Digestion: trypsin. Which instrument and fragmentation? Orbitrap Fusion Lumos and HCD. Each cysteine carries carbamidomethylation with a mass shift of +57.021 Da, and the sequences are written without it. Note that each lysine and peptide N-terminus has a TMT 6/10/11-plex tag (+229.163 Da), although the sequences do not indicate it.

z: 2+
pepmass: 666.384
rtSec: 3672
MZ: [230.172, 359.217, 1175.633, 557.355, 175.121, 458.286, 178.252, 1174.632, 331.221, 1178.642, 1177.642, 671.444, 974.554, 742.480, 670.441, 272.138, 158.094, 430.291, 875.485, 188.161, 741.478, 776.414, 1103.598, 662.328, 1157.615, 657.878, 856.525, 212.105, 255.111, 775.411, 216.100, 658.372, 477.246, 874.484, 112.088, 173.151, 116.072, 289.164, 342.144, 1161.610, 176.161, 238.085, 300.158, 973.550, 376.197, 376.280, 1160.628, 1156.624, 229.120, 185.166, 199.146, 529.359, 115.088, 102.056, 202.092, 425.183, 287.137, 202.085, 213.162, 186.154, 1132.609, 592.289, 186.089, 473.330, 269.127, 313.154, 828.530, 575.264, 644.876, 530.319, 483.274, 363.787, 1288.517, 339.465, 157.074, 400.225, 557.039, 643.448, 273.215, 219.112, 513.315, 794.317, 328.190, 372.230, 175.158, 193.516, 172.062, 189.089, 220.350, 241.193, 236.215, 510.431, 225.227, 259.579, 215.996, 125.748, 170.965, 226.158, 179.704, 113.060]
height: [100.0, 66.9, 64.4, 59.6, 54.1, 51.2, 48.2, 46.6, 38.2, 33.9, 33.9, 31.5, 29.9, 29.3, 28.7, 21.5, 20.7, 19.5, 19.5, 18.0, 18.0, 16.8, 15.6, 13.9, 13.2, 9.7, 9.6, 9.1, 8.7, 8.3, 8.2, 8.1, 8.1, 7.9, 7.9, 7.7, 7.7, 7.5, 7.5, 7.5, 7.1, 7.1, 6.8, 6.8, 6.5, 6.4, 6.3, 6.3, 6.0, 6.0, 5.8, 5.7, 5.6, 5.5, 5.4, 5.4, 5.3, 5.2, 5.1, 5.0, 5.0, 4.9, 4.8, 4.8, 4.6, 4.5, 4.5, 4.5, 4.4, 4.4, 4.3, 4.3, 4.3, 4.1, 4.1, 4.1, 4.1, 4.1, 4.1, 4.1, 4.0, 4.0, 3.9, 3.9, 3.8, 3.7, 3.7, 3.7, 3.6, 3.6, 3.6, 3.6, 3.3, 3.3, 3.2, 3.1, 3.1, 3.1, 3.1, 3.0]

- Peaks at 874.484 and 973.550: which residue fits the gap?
  The peaks are 99.066 apart, matching valine (V) with residue mass 99.068.

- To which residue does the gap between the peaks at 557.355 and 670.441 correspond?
  The difference is 113.086, which corresponds to leucine or isoleucine (L/I), residue mass 113.084.

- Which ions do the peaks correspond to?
  102.056,imm(E)
112.088,imm(R-NH3)
158.094,y1-NH3
175.121,y1
230.172,whole tag
269.127,int ANT-H2O
272.138,y2-NH3
287.137,int ANT
289.164,y2
331.221,a1
359.217,b1
376.197,y3
400.225,int IANT
430.291,a2
458.286,b2
477.246,y4
529.359,a3
557.355,b3
662.328,y6
670.441,b4
741.478,b5
775.411,y7
874.484,y8
973.550,y9

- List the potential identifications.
  #1 EVVIANTSNR (very strong)

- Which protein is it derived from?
  Transcriptional regulator, CdaR (Dhaf_4574, B8FWS7), residues 37 to 46.

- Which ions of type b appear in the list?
  b1, b2, b3, b4 and b5.

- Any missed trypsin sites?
  No missed sites.